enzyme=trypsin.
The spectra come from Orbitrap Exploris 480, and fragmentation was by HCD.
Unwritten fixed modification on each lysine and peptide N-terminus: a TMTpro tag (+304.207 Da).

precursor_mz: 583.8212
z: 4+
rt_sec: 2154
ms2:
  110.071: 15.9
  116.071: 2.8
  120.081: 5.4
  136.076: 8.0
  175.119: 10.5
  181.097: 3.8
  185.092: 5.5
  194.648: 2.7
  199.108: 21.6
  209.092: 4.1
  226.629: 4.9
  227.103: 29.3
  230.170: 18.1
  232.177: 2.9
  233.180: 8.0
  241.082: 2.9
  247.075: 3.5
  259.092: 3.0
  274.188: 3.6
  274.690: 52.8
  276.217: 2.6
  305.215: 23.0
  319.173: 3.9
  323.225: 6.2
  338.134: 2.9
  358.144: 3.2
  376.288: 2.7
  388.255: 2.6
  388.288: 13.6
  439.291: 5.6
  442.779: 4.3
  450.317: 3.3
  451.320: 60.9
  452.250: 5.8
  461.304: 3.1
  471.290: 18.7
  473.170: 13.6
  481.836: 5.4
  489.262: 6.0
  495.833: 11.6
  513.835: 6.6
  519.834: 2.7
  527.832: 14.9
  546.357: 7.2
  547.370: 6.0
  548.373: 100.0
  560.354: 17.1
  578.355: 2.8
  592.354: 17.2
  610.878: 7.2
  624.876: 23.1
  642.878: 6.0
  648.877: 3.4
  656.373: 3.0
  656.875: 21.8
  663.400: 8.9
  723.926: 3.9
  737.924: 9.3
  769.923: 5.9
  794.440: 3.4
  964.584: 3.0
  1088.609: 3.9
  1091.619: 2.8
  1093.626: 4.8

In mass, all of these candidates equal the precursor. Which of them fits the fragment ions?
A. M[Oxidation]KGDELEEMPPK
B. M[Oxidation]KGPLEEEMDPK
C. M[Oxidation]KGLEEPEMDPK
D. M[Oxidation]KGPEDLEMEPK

Result: C, M[Oxidation]KGLEEPEMDPK. Counting the matched b and y ions gives 6 for A, 9 for B, 12 for C and 6 for D.

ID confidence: 99%
Peaks accounted for:
ion	m/z
y1	451.320
y2	548.373
y2^2	274.690
y3	663.400
y4	794.440
b1	452.250
b2^2	442.779
b3^2	471.290
b4^2	527.832
b5^2	592.354
b6^2	656.875
b8^2	769.923
int EP-28	199.108
int EP-18	209.092
int EP	227.103
int EE-18	241.082
int MD	247.075
int EE	259.092
int PEM	358.144
int PEMD	473.170
whole tag	305.215